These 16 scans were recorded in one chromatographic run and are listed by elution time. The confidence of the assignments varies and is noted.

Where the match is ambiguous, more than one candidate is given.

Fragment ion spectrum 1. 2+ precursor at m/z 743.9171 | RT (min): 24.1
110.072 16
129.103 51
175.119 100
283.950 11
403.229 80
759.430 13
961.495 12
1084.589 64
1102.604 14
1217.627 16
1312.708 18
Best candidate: LRDTIEKLDVER, 90%
Molecular formula: C63H111N19O22
Precursor error: +3.1 ppm
Explained peaks: {"175.119": "y1", "403.229": "y3", "759.430": "y6", "1084.589": "b9", "1102.604": "y9", "1217.627": "y10", "1312.708": "b11"}

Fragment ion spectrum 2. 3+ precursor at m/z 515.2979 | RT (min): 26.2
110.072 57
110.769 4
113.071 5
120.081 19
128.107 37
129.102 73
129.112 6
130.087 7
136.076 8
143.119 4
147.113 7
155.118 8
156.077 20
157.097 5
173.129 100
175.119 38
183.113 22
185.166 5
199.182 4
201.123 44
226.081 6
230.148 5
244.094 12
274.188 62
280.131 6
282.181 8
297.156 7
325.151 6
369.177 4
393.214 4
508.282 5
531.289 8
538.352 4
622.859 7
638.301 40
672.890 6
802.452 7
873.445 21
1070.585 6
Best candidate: VTVTKDELRVEVR, 90%
Molecular formula: C66H118N20O22
Precursor error: -0.7 ppm
Explained peaks: {"129.112": "immonium R", "173.129": "a2", "175.119": "y1", "183.113": "b2-H2O", "201.123": "b2", "230.148": "int(TK)", "274.188": "y2", "282.181": "b3-H2O", "508.282": "y8++", "622.859": "y10++"}

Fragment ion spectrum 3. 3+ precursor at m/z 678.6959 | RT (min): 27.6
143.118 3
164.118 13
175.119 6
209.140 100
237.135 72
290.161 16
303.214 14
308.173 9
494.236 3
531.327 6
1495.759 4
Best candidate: HVAADGVTPEGVRVDLDRK, 90%
Molecular formula: C86H144N28O29
Precursor error: +0.2 ppm
Protein match: Transcription termination/antitermination protein NusA (nusA, A0A4Y4B6R1)
Explained peaks: {"209.140": "a2", "237.135": "b2", "290.161": "b3-H2O", "303.214": "y2", "308.173": "b3", "494.236": "b5", "531.327": "y4"}

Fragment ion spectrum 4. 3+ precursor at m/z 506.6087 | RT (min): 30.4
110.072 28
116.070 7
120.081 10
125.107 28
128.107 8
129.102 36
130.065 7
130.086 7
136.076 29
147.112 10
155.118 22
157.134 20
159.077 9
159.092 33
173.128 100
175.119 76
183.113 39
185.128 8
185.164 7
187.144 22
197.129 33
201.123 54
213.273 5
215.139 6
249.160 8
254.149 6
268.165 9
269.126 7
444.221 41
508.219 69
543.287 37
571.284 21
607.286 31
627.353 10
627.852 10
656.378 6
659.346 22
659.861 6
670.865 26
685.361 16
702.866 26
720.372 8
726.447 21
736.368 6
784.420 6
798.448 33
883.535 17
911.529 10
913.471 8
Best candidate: LSALREQLVGM[+15.9949]ER, 99%
Molecular formula: C63H112N20O21S
Precursor error: +0.7 ppm
Explained peaks: {"157.134": "int(AL-CO)", "159.077": "int(SA)", "173.128": "a2", "175.119": "y1", "183.113": "b2-H2O", "185.128": "int(AL)", "201.123": "b2", "254.149": "b3-H2O", "444.221": "y4-CH4SO", "508.219": "y4", "543.287": "y5-CH4SO", "607.286": "y5", "627.353": "y11-CH4SO++", "627.852": "y11-CH4SO++ 13C", "659.346": "y11++", "670.865": "y12-CH4SO++", "702.866": "y12++", "720.372": "y6", "798.448": "b7", "883.535": "a8", "911.529": "b8", "913.471": "y8-CH4SO"}

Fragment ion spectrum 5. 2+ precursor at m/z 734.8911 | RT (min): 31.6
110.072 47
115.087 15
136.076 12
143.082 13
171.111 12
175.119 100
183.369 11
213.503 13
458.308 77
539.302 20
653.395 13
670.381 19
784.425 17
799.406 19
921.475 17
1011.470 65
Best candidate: AAELREEPDVLAR, 90%
Molecular formula: C62H105N19O22
Precursor error: -0.3 ppm
Explained peaks: {"115.087": "a2", "143.082": "b2", "175.119": "y1", "458.308": "y4", "670.381": "y6", "799.406": "b7", "1011.470": "b9"}

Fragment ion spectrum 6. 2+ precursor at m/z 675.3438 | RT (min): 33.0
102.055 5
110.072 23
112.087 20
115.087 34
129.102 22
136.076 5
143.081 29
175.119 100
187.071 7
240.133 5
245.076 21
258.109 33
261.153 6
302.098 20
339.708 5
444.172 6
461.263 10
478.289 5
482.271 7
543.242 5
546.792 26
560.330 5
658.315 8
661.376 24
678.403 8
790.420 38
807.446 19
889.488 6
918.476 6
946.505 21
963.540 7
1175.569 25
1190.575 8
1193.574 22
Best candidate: AADEGVETVFRR, 99%
Molecular formula: C57H92N18O20
Precursor error: -0.4 ppm
Explained peaks: {"102.055": "immonium E", "112.087": "immonium R-NH3", "115.087": "a2", "143.081": "b2", "175.119": "y1", "187.071": "int(AD)", "245.076": "int(DE)", "258.109": "b3", "302.098": "int(DEG)", "444.172": "b5", "461.263": "y3-NH3", "478.289": "y3", "482.271": "y8++", "543.242": "b6", "546.792": "y9++", "560.330": "y4-NH3", "661.376": "y5-NH3", "678.403": "y5", "790.420": "y6-NH3", "807.446": "y6", "889.488": "y7-NH3", "946.505": "y8-NH3", "963.540": "y8", "1175.569": "b11", "1190.575": "y10-NH3"}

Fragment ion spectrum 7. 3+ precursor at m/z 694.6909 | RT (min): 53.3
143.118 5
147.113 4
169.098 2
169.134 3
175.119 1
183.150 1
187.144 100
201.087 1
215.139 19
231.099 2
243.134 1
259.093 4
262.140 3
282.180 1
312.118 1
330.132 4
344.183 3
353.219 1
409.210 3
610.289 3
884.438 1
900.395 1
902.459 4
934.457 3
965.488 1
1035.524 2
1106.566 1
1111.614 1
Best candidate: TIEEAVAIRDKVM[+15.9949]SNFDK, 90%
Molecular formula: C89H148N24O31S
Precursor error: +2.2 ppm
Explained peaks: {"147.113": "y1", "187.144": "a2", "201.087": "int(EA)", "215.139": "b2", "231.099": "int(EE-CO)", "243.134": "int(IE)", "259.093": "int(EE)", "262.140": "y2", "312.118": "int(EEA-H2O)", "330.132": "int(EEA)", "344.183": "b3", "409.210": "y3", "610.289": "y5", "902.459": "b16-NH3++"}

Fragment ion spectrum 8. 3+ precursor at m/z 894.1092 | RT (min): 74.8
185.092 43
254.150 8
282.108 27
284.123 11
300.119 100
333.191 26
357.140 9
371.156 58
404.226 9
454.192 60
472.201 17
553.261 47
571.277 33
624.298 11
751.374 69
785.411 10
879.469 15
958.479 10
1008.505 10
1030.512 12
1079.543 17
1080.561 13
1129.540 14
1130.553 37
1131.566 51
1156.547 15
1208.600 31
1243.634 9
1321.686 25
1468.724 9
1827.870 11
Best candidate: VAPSDATVITGAEM[+15.9949]IEAEKPYSAWK, 90%
Molecular formula: C119H186N28O40S
Precursor error: -1.6 ppm
Explained peaks: {"282.108": "int(PSD-H2O)", "300.119": "int(PSD)", "333.191": "y2", "371.156": "int(APSD)", "404.226": "y3", "472.201": "int(PSDAT)", "624.298": "b7-H2O", "751.374": "y6", "879.469": "y7", "1008.505": "y8", "1079.543": "y9", "1130.553": "b22-NH3++", "1208.600": "y10", "1321.686": "y11", "1468.724": "y12"}

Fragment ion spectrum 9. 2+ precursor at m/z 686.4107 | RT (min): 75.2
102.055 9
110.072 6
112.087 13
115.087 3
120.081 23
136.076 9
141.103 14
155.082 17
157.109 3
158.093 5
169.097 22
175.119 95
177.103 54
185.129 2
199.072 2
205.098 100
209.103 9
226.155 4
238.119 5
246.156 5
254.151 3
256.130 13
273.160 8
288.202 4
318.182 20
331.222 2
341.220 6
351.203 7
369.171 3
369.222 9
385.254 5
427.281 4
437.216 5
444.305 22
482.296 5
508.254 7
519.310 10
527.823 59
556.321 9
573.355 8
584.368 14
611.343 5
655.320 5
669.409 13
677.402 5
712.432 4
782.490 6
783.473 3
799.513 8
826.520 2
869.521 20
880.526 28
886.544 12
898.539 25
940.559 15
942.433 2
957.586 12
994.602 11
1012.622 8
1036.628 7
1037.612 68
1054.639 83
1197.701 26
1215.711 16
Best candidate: GFLPASLIELRR, 99%
Molecular formula: C63H106N18O16
Precursor error: +2.5 ppm
Explained peaks: {"102.055": "immonium E", "112.087": "immonium R-NH3", "120.081": "immonium F", "141.103": "int(PA-CO)", "157.109": "y1-H2O", "158.093": "y1-NH3", "169.097": "int(PA)", "175.119": "y1", "177.103": "a2", "205.098": "b2", "238.119": "int(PAS-H2O)", "256.130": "int(PAS)", "318.182": "b3", "331.222": "y2", "427.281": "y3-NH3", "444.305": "y3", "482.296": "int(PASLI)", "519.310": "y9-NH3++", "527.823": "y9++", "556.321": "y4-NH3", "584.368": "y10++", "611.343": "int(PASLIE)", "669.409": "y5-NH3", "677.402": "p-H2O++", "782.490": "y6-NH3", "799.513": "y6", "869.521": "y7-NH3", "886.544": "y7", "940.559": "y8-NH3", "957.586": "y8", "1036.628": "y9-H2O", "1037.612": "y9-NH3", "1054.639": "y9", "1197.701": "b11"}

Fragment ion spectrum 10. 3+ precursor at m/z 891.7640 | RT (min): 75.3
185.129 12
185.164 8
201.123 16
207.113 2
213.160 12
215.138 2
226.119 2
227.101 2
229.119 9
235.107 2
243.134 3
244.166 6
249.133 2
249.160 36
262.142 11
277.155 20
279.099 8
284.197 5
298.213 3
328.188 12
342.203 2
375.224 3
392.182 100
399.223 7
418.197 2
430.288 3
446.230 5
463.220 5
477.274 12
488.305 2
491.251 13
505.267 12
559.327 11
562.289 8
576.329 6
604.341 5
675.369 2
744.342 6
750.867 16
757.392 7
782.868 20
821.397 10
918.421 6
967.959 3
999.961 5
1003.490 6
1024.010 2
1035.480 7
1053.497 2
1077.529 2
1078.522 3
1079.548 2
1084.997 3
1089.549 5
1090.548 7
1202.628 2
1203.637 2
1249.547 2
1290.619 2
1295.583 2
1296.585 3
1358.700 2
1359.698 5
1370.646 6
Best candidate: LYDIVAYGVDPETSTIDM[+15.9949]DEVRR, 90%
Molecular formula: C115H181N29O42S
Precursor error: +2.3 ppm
Explained peaks: {"185.164": "int(IV-CO)", "201.123": "int(DI-CO)", "207.113": "int(AY-CO)", "213.160": "int(IV)", "215.138": "int(TI)", "227.101": "int(PE)", "229.119": "int(DI)", "235.107": "int(AY)", "249.160": "a2", "277.155": "b2", "279.099": "int(YD)", "284.197": "int(IVA)", "328.188": "int(DIV)", "392.182": "b3", "399.223": "int(DIVA)", "430.288": "y3", "477.274": "a4", "491.251": "int(YDIV)", "505.267": "b4", "559.327": "y4", "604.341": "b5", "675.369": "b6", "750.867": "y13-CH4SO++", "757.392": "y6-CH4SO", "782.868": "y13++", "821.397": "y6", "918.421": "y16++", "967.959": "y17-CH4SO++", "999.961": "y17++", "1035.480": "y18++", "1084.997": "y19++"}
Likely interfering peptide: ALIEQAHNEAYEVISENRDILDK (3+), giving b2 185.129, y2 262.142, b3 298.213, y3 375.224, y4 488.305, b10 1077.529, y9 1089.549

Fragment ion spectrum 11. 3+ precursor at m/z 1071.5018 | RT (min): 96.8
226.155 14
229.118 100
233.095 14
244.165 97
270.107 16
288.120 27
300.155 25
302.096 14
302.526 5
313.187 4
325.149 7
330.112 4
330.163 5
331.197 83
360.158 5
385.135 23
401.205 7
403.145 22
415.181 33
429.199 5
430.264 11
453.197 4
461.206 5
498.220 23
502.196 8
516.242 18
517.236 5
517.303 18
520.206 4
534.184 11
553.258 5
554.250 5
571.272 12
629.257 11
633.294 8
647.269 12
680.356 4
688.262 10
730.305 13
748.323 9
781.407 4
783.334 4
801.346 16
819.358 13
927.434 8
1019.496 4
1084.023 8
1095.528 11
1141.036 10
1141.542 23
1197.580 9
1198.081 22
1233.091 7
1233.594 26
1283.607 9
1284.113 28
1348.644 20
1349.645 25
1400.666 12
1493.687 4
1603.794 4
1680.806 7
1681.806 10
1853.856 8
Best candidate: LDADTMTAIDEALGDTVNRDAENTYSVSPK, 99%
Molecular formula: C133H214N36O54S
Precursor error: +0.3 ppm
Explained peaks: {"226.155": "y2-H2O", "229.118": "b2", "233.095": "int(TM)", "244.165": "y2", "270.107": "int(ADT-H2O)", "288.120": "int(ADT)", "300.155": "b3", "302.096": "int(DAD)", "313.187": "y3-H2O", "331.197": "y3", "401.205": "int(TAID)", "403.145": "int(DADT)", "415.181": "b4", "429.199": "int(AIDE)", "430.264": "y4", "498.220": "b5-H2O", "517.303": "y5", "629.257": "b6-H2O", "647.269": "b6", "680.356": "y6", "730.305": "b7-H2O", "748.323": "b7", "781.407": "y7", "801.346": "b8-H2O", "819.358": "b8", "1095.528": "y10", "1141.036": "y21++", "1141.542": "y21++ 13C", "1197.580": "y22++", "1198.081": "y22++ 13C", "1233.091": "y23++", "1283.607": "y24++", "1348.644": "y12-H2O", "1349.645": "y12-NH3", "1680.806": "y15", "1681.806": "y15 13C"}

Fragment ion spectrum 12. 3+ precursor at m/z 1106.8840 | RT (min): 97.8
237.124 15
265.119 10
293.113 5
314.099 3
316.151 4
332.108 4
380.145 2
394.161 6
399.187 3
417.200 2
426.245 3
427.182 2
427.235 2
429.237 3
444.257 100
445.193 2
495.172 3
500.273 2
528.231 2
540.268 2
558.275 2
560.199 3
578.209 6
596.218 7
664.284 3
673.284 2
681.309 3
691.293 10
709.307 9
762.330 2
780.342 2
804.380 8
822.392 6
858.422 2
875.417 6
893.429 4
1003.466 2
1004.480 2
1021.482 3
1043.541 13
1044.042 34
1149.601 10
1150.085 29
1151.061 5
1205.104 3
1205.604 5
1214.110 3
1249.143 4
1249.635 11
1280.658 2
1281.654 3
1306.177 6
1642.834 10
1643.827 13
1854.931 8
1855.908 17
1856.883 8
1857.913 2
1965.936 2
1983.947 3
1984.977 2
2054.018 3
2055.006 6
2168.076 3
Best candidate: TYESDLLAQPDPTTFQTLPWRGEIDPTAR, 90%
Molecular formula: C148H224N38O49
Precursor error: +2.9 ppm
Protein match: Type I glutamate--ammonia ligase (glnA, A0ACD4BAU1)
Explained peaks: {"237.124": "a2", "265.119": "b2", "293.113": "int(YE)", "314.099": "int(ESD-H2O)", "316.151": "int(SDL)", "332.108": "int(ESD)", "380.145": "int(YES)", "394.161": "b3", "426.245": "y4-H2O", "427.235": "y4-NH3", "429.237": "int(SDLL)", "444.257": "y4", "445.193": "int(ESDL)", "495.172": "int(YESD)", "578.209": "b5-H2O", "596.218": "b5", "681.309": "a6", "691.293": "b6-H2O", "709.307": "b6", "804.380": "b7-H2O", "822.392": "b7", "858.422": "y8", "875.417": "b8-H2O", "893.429": "b8", "1003.466": "b9-H2O", "1021.482": "b9", "1043.541": "y18++", "1149.601": "y20++", "1205.104": "y21-NH3++", "1205.604": "y21-NH3++ 13C", "1249.143": "y22++", "1249.635": "y22++ 13C", "1280.658": "y11-NH3", "1281.654": "y11-NH3 13C"}

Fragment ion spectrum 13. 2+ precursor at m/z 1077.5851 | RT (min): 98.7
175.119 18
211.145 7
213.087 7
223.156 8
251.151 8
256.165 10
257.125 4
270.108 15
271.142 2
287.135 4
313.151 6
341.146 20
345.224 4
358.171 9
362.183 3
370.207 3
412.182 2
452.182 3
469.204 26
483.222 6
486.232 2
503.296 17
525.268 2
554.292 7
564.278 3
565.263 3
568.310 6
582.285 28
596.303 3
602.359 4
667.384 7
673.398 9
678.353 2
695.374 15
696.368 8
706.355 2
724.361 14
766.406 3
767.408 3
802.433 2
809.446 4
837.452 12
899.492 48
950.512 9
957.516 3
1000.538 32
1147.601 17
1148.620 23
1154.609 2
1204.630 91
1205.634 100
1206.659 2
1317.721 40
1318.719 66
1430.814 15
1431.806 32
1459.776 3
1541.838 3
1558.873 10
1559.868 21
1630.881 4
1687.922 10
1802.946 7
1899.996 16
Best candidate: AALPDGAQLLGFTPEAVGTAVR, 99%
Molecular formula: C96H156N26O30
Precursor error: +3.5 ppm
Explained peaks: {"175.119": "y1", "211.145": "int(LP)", "213.087": "int(PD)", "256.165": "b3", "257.125": "int(GAQ)", "270.108": "int(PDG)", "341.146": "int(PDGA)", "345.224": "y3", "370.207": "int(GAQL)", "469.204": "int(PDGAQ)", "503.296": "y5", "525.268": "b6", "568.310": "a7", "582.285": "int(PDGAQL)", "596.303": "b7", "602.359": "y6", "673.398": "y7", "696.368": "a8", "706.355": "b8-H2O", "724.361": "b8", "802.433": "y8", "809.446": "a9", "837.452": "b9", "899.492": "y9", "950.512": "b10", "1000.538": "y10", "1147.601": "y11", "1154.609": "b12", "1204.630": "y12", "1205.634": "y12 13C", "1317.721": "y13", "1430.814": "y14", "1541.838": "y15-NH3", "1558.873": "y15"}

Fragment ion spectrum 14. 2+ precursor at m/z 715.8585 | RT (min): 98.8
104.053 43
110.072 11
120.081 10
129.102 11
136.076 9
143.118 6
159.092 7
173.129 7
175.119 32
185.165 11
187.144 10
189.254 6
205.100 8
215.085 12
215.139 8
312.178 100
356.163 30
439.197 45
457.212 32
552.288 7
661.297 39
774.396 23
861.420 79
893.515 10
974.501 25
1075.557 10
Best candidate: [-17.0265]-QLMTLSLSFDHR, 99%
Molecular formula: C63H99N17O19S
Precursor error: +0.0 ppm
Explained peaks: {"104.053": "immonium M", "110.072": "immonium H", "120.081": "immonium F", "175.119": "y1", "187.144": "int(TL-CO)", "215.139": "int(TL)", "312.178": "y2", "356.163": "b3", "439.197": "b4-H2O", "457.212": "b4", "552.288": "b5-H2O", "661.297": "y5", "774.396": "y6", "861.420": "y7", "974.501": "y8", "1075.557": "y9"}

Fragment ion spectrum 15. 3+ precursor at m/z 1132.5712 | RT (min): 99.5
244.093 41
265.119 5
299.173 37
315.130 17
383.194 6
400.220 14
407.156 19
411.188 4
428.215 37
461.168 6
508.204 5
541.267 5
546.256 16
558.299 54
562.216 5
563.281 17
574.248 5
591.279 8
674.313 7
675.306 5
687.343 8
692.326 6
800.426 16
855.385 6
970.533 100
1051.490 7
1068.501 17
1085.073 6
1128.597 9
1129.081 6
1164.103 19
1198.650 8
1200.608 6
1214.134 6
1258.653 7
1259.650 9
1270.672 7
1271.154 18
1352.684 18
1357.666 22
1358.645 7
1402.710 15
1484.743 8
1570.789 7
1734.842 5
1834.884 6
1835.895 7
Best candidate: LANEYTYDVASPFLAAERGELDGIIEPANTR, 70%; or LANEYTYNVASPFLAAERGELDGIIEPANTR at M+1, 20%
Different peptides fit this precursor.
Explained peaks under the best match: {"244.093": "int(NE)", "265.119": "int(YT)", "299.173": "b3", "315.130": "int(ANE)", "400.220": "a4", "407.156": "int(NEY)", "411.188": "b4-NH3", "428.215": "b4", "508.204": "int(NEYT)", "558.299": "y5", "563.281": "a5", "574.248": "b5-NH3", "591.279": "b5", "674.313": "b6-H2O", "675.306": "b6-NH3", "687.343": "y6", "692.326": "b6", "800.426": "y7", "855.385": "b7", "970.533": "y9", "1085.073": "y20++", "1128.597": "y21++", "1164.103": "y22++", "1198.650": "y11", "1271.154": "y24++", "1352.684": "y25++", "1484.743": "y27++"}

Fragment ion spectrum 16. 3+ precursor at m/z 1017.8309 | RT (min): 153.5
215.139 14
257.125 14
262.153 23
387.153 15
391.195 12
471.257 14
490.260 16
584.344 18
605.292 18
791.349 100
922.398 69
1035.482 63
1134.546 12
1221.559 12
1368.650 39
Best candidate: TLQQITIEDAAAADEIFSVLMGEDVESR, 90%
Molecular formula: C130H211N33O49S
Precursor error: -1.5 ppm
Protein match: DNA gyrase subunit B (gyrB, A0AAJ5VBE1)
Explained peaks: {"215.139": "b2", "257.125": "int(QQ)", "262.153": "y2", "387.153": "int(EDAA)", "391.195": "y3", "471.257": "b4", "490.260": "y4", "584.344": "b5", "605.292": "y5", "791.349": "y7", "922.398": "y8", "1035.482": "y9", "1134.546": "y10", "1368.650": "y12"}

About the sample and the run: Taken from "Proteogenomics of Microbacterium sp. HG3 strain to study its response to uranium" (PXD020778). The sample comes from Microbacterium sp. Recorded for this sample: strain: HG3. Digestion protease: trypsin. The instrument used was Q Exactive HF.